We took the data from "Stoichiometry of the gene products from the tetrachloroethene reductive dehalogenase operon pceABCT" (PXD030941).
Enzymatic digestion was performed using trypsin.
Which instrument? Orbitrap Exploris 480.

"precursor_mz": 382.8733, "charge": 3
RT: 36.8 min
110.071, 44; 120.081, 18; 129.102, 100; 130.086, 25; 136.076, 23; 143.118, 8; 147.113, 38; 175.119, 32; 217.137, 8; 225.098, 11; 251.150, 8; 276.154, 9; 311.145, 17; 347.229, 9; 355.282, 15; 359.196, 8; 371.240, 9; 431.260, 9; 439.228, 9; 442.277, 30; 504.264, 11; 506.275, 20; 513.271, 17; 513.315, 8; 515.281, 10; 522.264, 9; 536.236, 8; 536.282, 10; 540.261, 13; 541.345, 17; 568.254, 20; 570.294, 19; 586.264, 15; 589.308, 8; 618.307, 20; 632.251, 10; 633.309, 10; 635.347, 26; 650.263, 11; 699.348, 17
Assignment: RINEGAAM(+15.99)IR [90%]
PTMs: oxidation on M8; Matched intensity: 19%; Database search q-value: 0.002; Residues the ladder does not order: R1-E4, A7-I9
Assigned peaks: 175.119 [y1], 371.240 [y3-CH4SO], 442.277 [y4-CH4SO], 506.275 [y4], 513.271 [b4], 513.315 [y5-CH4SO], 570.294 [b5]